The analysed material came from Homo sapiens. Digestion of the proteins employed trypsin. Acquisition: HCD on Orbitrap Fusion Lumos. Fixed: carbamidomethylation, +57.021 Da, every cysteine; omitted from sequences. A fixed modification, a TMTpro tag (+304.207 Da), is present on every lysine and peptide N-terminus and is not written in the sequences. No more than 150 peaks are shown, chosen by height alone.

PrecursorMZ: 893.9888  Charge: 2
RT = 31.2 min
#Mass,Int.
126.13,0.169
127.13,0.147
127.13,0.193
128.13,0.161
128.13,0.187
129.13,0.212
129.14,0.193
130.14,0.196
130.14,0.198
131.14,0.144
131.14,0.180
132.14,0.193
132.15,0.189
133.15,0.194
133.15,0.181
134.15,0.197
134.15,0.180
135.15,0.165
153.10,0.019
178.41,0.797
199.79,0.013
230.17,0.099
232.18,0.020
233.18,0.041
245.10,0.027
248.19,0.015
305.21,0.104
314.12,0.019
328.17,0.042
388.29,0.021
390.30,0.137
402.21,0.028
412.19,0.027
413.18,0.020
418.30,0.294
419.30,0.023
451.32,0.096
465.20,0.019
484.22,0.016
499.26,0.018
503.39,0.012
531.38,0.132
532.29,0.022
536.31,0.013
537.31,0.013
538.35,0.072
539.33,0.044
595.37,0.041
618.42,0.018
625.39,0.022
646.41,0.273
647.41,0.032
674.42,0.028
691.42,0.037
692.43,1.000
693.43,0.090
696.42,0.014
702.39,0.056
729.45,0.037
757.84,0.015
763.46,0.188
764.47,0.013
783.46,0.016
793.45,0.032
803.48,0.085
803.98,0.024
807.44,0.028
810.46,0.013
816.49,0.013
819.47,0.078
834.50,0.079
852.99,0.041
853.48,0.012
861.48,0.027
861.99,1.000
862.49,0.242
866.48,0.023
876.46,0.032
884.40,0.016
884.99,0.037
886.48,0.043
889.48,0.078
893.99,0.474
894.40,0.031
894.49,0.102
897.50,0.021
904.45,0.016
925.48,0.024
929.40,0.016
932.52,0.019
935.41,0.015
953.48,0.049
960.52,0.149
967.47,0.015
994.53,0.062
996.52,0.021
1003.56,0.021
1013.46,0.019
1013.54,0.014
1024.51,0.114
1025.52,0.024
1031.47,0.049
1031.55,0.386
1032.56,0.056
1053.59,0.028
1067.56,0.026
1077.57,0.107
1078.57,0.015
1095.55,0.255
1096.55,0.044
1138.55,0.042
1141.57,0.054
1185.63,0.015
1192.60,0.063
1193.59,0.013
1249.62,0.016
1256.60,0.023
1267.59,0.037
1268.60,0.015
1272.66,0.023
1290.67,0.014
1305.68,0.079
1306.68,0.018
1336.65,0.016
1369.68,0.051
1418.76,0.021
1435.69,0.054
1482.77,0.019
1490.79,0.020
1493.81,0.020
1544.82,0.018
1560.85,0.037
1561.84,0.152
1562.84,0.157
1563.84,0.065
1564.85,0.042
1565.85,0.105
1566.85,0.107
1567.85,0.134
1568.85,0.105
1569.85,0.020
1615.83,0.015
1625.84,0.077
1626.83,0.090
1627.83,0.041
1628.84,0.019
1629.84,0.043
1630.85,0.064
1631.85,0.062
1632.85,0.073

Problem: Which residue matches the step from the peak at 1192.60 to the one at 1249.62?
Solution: The interval measures 57.02 and matches glycine (G), residue mass 57.02.

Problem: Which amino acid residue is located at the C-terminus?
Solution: K (lysine).

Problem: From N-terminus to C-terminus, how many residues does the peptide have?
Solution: 11 residues long.

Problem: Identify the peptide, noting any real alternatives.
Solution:
1) ILDM(+15.99)CAAPGSK, 0.99

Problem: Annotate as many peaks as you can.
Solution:
| m/z | ion |
|---|---|
| 126.13 | tag reporter |
| 127.13 | tag reporter |
| 127.13 | tag reporter |
| 128.13 | tag reporter |
| 128.13 | tag reporter |
| 129.13 | tag reporter |
| 129.14 | tag reporter |
| 130.14 | tag reporter |
| 130.14 | tag reporter |
| 131.14 | tag reporter |
| 131.14 | tag reporter |
| 132.14 | tag reporter |
| 132.15 | tag reporter |
| 133.15 | tag reporter |
| 133.15 | tag reporter |
| 134.15 | tag reporter |
| 134.15 | tag reporter |
| 135.15 | tag reporter |
| 305.21 | tag ion |
| 390.30 | a1 |
| 418.30 | b1 |
| 419.30 | b1 M+1 |
| 451.32 | y1 |
| 503.39 | a2 |
| 531.38 | b2 |
| 538.35 | y2 |
| 595.37 | y3 |
| 618.42 | a3 |
| 646.41 | b3 |
| 647.41 | b3 M+1 |
| 674.42 | y4-H2O |
| 692.43 | y4 |
| 693.43 | y4 M+1 |
| 729.45 | b4-CH4SO |
| 763.46 | y5 |
| 764.47 | y5 M+1 |
| 793.45 | b4 |
| 816.49 | y6-H2O |
| 834.50 | y6 |
| 861.99 | prec-CH4SO 2+ |
| 862.49 | prec-CH4SO 2+ M+1 |
| 884.99 | prec-H2O 2+ |
| 889.48 | b5-CH4SO |
| 893.99 | prec 2+ |
| 894.49 | prec 2+ M+1 |
| 925.48 | a5 |
| 953.48 | b5 |
| 960.52 | b6-CH4SO |
| 994.53 | y7 |
| 996.52 | a6 |
| 1024.51 | b6 |
| 1025.52 | b6 M+1 |
| 1031.55 | b7-CH4SO |
| 1032.56 | b7-CH4SO M+1 |
| 1067.56 | a7 |
| 1077.57 | y8-CH4SO |
| 1078.57 | y8-CH4SO M+1 |
| 1095.55 | b7 |
| 1096.55 | b7 M+1 |
| 1141.57 | y8 |
| 1185.63 | b9-CH4SO |
| 1192.60 | b8 |
| 1193.59 | b8 M+1 |
| 1249.62 | b9 |
| 1256.60 | y9 |
| 1272.66 | b10-CH4SO |
| 1305.68 | y10-CH4SO |
| 1306.68 | y10-CH4SO M+1 |
| 1336.65 | b10 |
| 1369.68 | y10 |

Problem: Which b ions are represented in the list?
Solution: b1, b2, b3, b4, b5, b6, b7, b8, b9 and b10.

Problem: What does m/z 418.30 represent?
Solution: It is b1 at m/z 418.30: the first residue (I), charge 1+.

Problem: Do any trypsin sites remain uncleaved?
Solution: Missed sites: 0.